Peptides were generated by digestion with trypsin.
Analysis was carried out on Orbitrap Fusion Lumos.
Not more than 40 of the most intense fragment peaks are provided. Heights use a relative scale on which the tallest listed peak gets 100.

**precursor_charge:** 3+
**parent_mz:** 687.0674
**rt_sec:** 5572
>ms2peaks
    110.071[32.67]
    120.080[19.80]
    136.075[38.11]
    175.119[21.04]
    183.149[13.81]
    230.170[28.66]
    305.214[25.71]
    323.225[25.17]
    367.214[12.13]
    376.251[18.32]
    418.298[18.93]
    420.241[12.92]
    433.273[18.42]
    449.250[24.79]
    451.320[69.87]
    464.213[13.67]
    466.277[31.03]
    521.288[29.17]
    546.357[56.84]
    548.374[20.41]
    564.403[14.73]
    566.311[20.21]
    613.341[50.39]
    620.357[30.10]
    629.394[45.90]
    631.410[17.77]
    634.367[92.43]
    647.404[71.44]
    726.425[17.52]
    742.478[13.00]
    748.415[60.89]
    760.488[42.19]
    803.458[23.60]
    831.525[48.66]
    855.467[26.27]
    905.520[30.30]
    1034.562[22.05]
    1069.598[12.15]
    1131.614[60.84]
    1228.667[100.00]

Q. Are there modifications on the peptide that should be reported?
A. Yes, it bears a TMTpro tag on the N-terminus.

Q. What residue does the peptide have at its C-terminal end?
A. It is arginine (R).

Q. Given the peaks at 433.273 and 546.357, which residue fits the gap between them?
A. The spacing comes out at 113.084. That corresponds to leucine or isoleucine (L/I), residue mass 113.084.

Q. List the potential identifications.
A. {"[TMTpro]-AGLTLAPPEGTLPAPPPR": 0.99}

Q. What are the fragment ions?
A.
175.119	y1
305.214	tag ion
376.251	b1
433.273	b2
449.250	y4-NH3
466.277	y4
546.357	b3
566.311	y11++
629.394	b4-H2O
634.367	y6
647.404	b4
742.478	b5-H2O
748.415	y15-H2O++
760.488	b5
831.525	b6
905.520	y9
1034.562	y10
1131.614	y11
1228.667	y12

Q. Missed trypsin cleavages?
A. Count: 0.